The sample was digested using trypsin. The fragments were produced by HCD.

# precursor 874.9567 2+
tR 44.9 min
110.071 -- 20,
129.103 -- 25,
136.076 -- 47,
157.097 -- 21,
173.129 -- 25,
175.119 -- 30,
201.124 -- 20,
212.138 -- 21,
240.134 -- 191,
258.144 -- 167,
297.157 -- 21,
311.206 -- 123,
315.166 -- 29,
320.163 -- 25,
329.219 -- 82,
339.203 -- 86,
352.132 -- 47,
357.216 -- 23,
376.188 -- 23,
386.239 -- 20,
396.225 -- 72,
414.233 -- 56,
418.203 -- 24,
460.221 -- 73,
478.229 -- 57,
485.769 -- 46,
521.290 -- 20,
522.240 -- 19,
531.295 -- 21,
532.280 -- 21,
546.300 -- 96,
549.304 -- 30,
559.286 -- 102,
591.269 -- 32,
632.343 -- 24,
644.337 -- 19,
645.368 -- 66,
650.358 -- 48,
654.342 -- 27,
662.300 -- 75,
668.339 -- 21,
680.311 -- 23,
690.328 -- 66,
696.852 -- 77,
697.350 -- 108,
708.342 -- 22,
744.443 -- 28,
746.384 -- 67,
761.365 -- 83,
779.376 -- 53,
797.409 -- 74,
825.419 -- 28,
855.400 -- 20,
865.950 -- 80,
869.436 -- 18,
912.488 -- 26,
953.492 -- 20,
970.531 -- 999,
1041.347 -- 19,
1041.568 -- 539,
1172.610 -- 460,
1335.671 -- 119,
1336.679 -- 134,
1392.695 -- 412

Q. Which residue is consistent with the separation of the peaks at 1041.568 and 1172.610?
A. With a residue mass of 131.040, methionine (M) matches the gap of 131.042.

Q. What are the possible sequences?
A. VGTVGYMAPEVVKNER
Assignment confidence: firm

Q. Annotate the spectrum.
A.
129.103: a2
136.076: Imm-Y
157.097: b2
173.129: internal-TV-28
175.119: y1
201.124: internal-TV
240.134: b3-18
258.144: b3
315.166: internal-GTVG
320.163: internal-VGY
329.219: a4
339.203: b4-18
352.132: internal-GYM
357.216: b4
386.239: a5
396.225: b5-18
414.233: b5
418.203: y3
485.769: y8^2
521.290: y9^2
546.300: y4
559.286: b6-18
645.368: y5
668.339: y11^2
690.328: b7-18
696.852: y12^2
697.350: y12^2+i
708.342: b7
744.443: y6
746.384: y13^2
761.365: b8-18
779.376: b8
825.419: y15^2
865.950: precursor-18^2
970.531: y8
1041.568: y9
1172.610: y10
1335.671: y11
1336.679: y11+i
1392.695: y12

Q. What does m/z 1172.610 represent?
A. At m/z 1172.610 the ion is y10, which denotes the last 10 residues (MAPEVVKNER), charge 1+.